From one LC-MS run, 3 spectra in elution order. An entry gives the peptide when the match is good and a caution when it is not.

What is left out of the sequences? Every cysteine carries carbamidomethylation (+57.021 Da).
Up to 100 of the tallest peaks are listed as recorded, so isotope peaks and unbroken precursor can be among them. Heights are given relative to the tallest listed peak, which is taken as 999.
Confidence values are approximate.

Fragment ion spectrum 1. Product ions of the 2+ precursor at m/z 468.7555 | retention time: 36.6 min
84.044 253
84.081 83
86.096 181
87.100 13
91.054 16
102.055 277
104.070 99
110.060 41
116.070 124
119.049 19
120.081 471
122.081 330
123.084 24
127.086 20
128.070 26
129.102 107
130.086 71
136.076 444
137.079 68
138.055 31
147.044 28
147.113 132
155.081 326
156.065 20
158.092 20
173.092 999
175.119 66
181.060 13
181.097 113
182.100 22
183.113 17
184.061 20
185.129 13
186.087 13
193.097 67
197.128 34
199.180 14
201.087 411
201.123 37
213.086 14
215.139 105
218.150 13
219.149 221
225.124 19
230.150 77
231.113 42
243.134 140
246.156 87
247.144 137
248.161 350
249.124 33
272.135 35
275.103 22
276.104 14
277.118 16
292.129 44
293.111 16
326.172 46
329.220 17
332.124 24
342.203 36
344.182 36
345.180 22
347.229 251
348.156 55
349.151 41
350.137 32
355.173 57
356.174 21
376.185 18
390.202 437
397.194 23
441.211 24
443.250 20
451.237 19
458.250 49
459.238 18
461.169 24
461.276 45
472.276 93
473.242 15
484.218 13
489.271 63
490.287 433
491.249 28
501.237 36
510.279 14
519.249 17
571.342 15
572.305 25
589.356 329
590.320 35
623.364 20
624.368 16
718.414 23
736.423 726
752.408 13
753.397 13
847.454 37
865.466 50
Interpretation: AEFIELSK
P(correct): 70%
Peak assignments: 173.09 a2 | 736.42 y6 | 120.08 F immonium | 390.20 int(EFI) | 201.09 b2 | 589.36 y5 | 102.06 E immonium | 84.04 E-H2O immonium | 347.23 y3 | 86.10 L/I immonium | 147.11 y1 | 129.10 y1-H2O | 84.08 K-NH3 immonium | 130.09 y1-NH3 | 348.16 b3 | 865.47 y7 | 847.45 y7-H2O | 718.41 y6-H2O | 443.25 int(IELS) | 519.25 int(EFIE) | 329.22 y3-H2O | 571.34 y5-H2O | 87.10 L/I immonium 13C

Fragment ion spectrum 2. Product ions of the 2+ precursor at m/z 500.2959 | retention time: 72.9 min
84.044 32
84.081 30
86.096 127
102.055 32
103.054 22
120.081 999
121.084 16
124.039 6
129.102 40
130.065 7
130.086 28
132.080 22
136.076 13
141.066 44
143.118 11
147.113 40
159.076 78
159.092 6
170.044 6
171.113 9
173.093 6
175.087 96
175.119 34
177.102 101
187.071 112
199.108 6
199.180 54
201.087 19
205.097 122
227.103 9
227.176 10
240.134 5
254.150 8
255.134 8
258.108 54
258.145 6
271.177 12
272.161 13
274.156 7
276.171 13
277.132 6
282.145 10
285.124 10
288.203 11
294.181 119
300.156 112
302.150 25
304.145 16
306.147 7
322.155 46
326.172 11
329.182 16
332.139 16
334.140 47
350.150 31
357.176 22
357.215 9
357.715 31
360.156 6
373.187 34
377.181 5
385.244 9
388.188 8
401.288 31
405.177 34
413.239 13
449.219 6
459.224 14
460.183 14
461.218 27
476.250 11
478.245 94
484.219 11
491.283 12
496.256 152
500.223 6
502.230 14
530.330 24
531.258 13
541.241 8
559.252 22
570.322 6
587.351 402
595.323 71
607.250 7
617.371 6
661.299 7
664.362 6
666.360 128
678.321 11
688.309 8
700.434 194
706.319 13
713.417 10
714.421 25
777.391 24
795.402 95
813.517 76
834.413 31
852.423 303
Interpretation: GELIGEILR
P(correct): 99%
Modifications: none
Formula: C44H78N12O14
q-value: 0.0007
Peak assignments: 587.35 y5 | 700.43 y6 | 86.10 L/I immonium | 294.18 y5²⁺ | 300.16 b3 | 187.07 b2 | 159.08 a2 | 813.52 y7 | 175.12 y1 | 84.04 E-H2O immonium | 102.06 E immonium | 401.29 y3 | 530.33 y4 | 272.16 a3 | 413.24 b4 | 271.18 y2-NH3 | 288.20 y2 | 282.15 b3-H2O | 385.24 a4 | 570.32 y5-NH3

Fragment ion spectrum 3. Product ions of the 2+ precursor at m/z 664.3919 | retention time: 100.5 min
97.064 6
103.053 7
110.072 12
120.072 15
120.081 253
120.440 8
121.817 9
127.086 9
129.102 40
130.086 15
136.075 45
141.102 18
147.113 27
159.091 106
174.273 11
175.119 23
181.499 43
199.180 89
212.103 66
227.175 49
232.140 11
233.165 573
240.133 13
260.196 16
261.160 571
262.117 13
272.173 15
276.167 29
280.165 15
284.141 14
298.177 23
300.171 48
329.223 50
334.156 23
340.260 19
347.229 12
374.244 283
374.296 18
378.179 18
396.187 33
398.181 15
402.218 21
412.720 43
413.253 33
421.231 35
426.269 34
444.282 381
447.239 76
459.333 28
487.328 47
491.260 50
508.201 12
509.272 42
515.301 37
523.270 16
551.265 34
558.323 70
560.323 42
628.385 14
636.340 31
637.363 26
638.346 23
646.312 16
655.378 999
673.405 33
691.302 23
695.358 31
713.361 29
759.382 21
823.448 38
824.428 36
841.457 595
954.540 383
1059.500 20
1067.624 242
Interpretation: FLILWPNPSLK
P(correct): 99%
Modifications: none
Formula: C67H102N14O14
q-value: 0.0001
Peak assignments: 655.38 y6 | 841.46 y7 | 233.17 a2 | 261.16 b2 | 954.54 y8 | 444.28 y4 | 374.24 b3 | 120.08 F immonium | 1067.62 y9 | 159.09 W immonium | 199.18 int(LI-CO) | 558.32 y5 | 212.10 int(PN) | 227.18 int(LI) | 300.17 int(LW) | 487.33 b4 | 412.72 y7-NH3²⁺ | 509.27 int(PNPSL) | 129.10 y1-H2O | 823.45 y7-H2O | 824.43 y7-NH3 | 421.23 y7²⁺ | 426.27 y4-H2O | 413.25 int(ILW) | 673.41 b5 | 396.19 int(PNPS) | 459.33 a4 | 147.11 y1 | 637.36 y6-H2O | 298.18 int(PSL) | 638.35 y6-NH3 | 340.26 int(LIL) | 260.20 y2 | 280.17 int(PSL-H2O) | 130.09 y1-NH3 | 272.17 int(LW-CO) | 398.18 int(WPN) | 284.14 int(WP) | 347.23 y3

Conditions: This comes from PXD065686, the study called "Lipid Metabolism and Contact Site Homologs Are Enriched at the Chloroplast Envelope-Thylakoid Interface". The sample comes from Lathyrus oleraceus. Experimental condition: material: chloroplast membrane fraction; extract: sucrose gradient membrane fraction, in-gel tryptic digest. Digested with trypsin. The spectra were recorded on Orbitrap Eclipse.